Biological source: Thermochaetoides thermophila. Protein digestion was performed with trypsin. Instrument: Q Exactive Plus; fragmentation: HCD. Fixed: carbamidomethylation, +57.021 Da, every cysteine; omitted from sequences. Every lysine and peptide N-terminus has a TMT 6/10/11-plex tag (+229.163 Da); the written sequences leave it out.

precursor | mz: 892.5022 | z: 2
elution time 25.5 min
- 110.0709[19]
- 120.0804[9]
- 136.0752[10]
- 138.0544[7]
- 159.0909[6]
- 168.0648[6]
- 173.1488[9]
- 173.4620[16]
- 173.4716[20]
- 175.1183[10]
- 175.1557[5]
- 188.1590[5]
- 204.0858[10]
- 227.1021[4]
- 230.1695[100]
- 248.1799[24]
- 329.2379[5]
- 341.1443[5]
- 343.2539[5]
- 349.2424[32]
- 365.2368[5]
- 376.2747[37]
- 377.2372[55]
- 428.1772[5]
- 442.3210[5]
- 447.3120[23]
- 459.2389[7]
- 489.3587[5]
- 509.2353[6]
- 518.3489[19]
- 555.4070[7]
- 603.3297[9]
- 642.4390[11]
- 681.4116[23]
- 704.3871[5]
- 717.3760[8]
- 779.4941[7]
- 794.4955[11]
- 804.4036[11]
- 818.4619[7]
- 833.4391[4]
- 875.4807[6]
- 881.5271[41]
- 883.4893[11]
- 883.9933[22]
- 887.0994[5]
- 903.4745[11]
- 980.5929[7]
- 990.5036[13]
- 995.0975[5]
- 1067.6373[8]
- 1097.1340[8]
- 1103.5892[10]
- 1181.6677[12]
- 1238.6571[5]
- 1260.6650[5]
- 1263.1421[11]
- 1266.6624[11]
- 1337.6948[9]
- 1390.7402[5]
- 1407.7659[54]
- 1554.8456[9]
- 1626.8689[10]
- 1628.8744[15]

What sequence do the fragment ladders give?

The precursor's neutral mass is 1782.990 Da, given m/z 892.5022 and charge 2+.

y series, read from the C-terminus, beginning at water plus a proton (19.018):
y1 376.2747: +357.2569 = K(+229.16)
y2 447.3120: +71.0373 = A
y3 518.3489: +71.0369 = A
y4 681.4116: +163.0627 = Y
y5 794.4955: +113.0839 = L/I
y6 881.5271: +87.0316 = S
y7 980.5929: +99.0658 = V
y9 1181.6677: +201.0748 = a gap that may be N + S (this step gives no order)
y11 1407.7659: +226.0982 = a gap that may be E + P (this step gives no order)
MH+ minus the last y ion: 376.23 = F with the terminal +229.16

b series (read from the N-terminus; start 1.007, a proton):
b1 377.2372: +376.2299 = F with the terminal +229.16
b3 603.3297: +226.0925 = a gap that may be E + P (this step gives no order)
b4 717.3760: +114.0463 = N
b5 804.4036: +87.0276 = S
b6 903.4745: +99.0709 = V
b7 990.5036: +87.0291 = S
b8 1103.5892: +113.0856 = L/I
b9 1266.6624: +163.0732 = Y
b10 1337.6948: +71.0324 = A
Delta (MH+ - H2O - last b): 428.29 = a gap that may be A + K(+229.16) (this step gives no order)

Partial sequence: F[226.0925 Da]NSVSLYAAK. Each L may be isoleucine.

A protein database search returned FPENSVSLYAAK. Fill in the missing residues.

226.0925 = PE (calculated 226.095)
Calculated mass 1782.992 Da; observed 1782.990 Da.

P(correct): 0.99
Peak labels:
- 120.0804: immonium F
- 136.0752: immonium Y
- 227.1021: int(PE)
- 230.1695: whole tag
- 341.1443: int(PEN)
- 349.2424: a1
- 376.2747: y1
- 377.2372: b1
- 428.1772: int(PENS)
- 447.3120: y2
- 518.3489: y3
- 603.3297: b3
- 681.4116: y4
- 704.3871: y11^2
- 717.3760: b4
- 794.4955: y5
- 804.4036: b5
- 875.4807: a6
- 881.5271: y6
- 883.4893: precursor-H2O^2
- 883.9933: precursor-NH3^2
- 903.4745: b6
- 980.5929: y7
- 990.5036: b7
- 1103.5892: b8
- 1181.6677: y9
- 1238.6571: a9
- 1266.6624: b9
- 1337.6948: b10
- 1407.7659: y11